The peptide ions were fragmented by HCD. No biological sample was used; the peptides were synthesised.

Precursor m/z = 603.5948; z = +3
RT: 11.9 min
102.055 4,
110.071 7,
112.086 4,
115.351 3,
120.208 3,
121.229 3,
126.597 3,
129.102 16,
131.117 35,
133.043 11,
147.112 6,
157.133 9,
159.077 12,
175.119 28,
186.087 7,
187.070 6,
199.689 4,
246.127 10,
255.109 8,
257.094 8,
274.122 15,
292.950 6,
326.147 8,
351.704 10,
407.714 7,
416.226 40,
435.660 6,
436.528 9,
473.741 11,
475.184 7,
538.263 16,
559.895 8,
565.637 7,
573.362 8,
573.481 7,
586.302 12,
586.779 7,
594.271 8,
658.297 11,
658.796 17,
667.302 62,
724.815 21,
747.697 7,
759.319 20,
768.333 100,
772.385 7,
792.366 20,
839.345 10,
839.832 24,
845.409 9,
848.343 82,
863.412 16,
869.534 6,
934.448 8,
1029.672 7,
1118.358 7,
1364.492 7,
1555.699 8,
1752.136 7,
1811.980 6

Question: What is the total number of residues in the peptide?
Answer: The peptide has 15 residues.

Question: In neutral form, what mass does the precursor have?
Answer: 1807.763 Da, found by subtracting 1.00728 from the m/z and multiplying the difference by 3.

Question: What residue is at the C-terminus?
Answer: R, that is, arginine.

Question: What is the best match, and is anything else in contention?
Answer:
- IC[Carbamidomethyl]SDEEEDEEKGGRR - confident

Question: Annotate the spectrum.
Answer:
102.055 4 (imm(E)),
110.071 7 (unassigned),
112.086 4 (imm(R-NH3)),
115.351 3 (unassigned),
120.208 3 (unassigned),
121.229 3 (unassigned),
126.597 3 (unassigned),
129.102 16 (unassigned),
131.117 35 (unassigned),
133.043 11 (imm(C(cam))),
147.112 6 (unassigned),
157.133 9 (unassigned),
159.077 12 (unassigned),
175.119 28 (y1),
186.087 7 (unassigned),
187.070 6 (unassigned),
199.689 4 (unassigned),
246.127 10 (a2),
255.109 8 (unassigned),
257.094 8 (unassigned),
274.122 15 (b2),
292.950 6 (unassigned),
326.147 8 (unassigned),
351.704 10 (y6 2+),
407.714 7 (y7-NH3 2+),
416.226 40 (y7 2+),
435.660 6 (unassigned),
436.528 9 (unassigned),
473.741 11 (y8 2+),
475.184 7 (unassigned),
538.263 16 (y9 2+),
559.895 8 (unassigned),
565.637 7 (unassigned),
573.362 8 (y5),
573.481 7 (unassigned),
586.302 12 (unassigned),
586.779 7 (unassigned),
594.271 8 (y10-NH3 2+),
658.297 11 (y11-H2O 2+),
658.796 17 (y11-H2O 2+ isotope),
667.302 62 (y11 2+),
724.815 21 (y12 2+),
747.697 7 (unassigned),
759.319 20 (unassigned),
768.333 100 (y13 2+),
772.385 7 (unassigned),
792.366 20 (unassigned),
839.345 10 (y14-H2O 2+),
839.832 24 (y14-NH3 2+),
845.409 9 (unassigned),
848.343 82 (y14 2+),
863.412 16 (unassigned),
869.534 6 (unassigned),
934.448 8 (unassigned),
1029.672 7 (unassigned),
1118.358 7 (unassigned),
1364.492 7 (unassigned),
1555.699 8 (unassigned),
1752.136 7 (unassigned),
1811.980 6 (unassigned)

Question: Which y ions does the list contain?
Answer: y1, y5, y6, y7, y8, y9, y11, y12, y13 and y14.